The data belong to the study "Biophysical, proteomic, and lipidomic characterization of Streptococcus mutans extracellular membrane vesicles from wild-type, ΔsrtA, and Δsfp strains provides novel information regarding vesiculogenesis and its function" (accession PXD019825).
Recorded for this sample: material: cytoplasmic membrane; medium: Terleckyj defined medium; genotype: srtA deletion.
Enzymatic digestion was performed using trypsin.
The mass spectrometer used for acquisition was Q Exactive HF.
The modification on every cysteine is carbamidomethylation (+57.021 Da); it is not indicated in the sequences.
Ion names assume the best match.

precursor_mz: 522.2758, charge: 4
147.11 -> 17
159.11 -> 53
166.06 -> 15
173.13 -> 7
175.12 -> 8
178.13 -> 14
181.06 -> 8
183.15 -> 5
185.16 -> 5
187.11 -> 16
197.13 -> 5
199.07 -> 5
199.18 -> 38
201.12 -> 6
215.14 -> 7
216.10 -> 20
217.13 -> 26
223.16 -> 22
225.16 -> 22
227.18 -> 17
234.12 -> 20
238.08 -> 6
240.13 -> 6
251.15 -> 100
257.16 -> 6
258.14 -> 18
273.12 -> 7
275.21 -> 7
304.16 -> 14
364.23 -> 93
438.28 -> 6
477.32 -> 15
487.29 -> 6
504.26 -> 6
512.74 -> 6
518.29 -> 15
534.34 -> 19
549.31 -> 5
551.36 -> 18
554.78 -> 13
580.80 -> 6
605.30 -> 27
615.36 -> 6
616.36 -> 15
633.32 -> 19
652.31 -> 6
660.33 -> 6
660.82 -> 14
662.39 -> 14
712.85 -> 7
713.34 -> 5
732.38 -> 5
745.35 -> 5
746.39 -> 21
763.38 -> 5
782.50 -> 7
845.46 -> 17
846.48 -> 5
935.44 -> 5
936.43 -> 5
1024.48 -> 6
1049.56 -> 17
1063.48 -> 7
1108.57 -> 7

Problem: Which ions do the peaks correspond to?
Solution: y1 (147.11) | y7 2+ (504.26) | y8 2+ (554.78) | y9 2+ (605.30) | y11 2+ (712.85) | b2 (251.15) | b3 (364.23) | b4 (477.32) | b5 (534.34) | b6 (662.39) | y2-H2O (257.16) | y2-NH3 (258.14) | y10-H2O 2+ (660.33) | y10-NH3 2+ (660.82) | a2 (223.16) | LI-CO internal (199.18) | QS internal (216.10) | LI internal (227.18) | GQS internal (273.12)

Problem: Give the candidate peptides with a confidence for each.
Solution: LHLIGQSQTTFREWNQK (0.99)

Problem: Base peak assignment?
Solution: Identity of m/z 251.15: b2 - the first 2 residues (LH), charge 1+.

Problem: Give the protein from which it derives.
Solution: Septation ring formation regulator EzrA (ezrA, Q8DTQ3), residues 59 to 75.